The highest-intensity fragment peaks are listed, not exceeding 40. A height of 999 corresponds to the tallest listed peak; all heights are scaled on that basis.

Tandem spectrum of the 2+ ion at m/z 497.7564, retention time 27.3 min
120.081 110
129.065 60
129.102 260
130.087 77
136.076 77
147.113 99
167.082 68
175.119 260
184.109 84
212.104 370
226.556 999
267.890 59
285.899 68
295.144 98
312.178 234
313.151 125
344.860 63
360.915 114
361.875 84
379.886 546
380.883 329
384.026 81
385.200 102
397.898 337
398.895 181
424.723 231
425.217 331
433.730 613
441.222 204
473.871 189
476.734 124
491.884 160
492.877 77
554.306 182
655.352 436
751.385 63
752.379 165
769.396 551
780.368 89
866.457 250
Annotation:
y1 +R	175.12
y2 +H	312.18
y3 +E	441.22
y4 +L	554.31
y5 +T	655.35
y6 +N	769.40
y6^2	385.20
y7 +P	866.46
y7^2	433.73
b2 +GA	129.07
y6-H2O	751.39
y6-NH3	752.38
y7-H2O^2	424.72
y7-NH3^2	425.22
int(PN-CO)	184.11
int(PN)	212.10
int(PNT)	313.15
Rank 1: GAPNTLEHR (99%)
PTMs: none
Intensity explained: 50%
Bond coverage: 7 of 8
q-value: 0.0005
Termini: one end was not made by the enzyme
Order not shown by the fragments: G1-A2

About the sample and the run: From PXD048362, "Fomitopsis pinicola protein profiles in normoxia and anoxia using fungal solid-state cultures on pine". Sample species: Fomitopsis pinicola. Enzyme used for proteolysis: trypsin. Spectra were acquired on Orbitrap Exploris 480.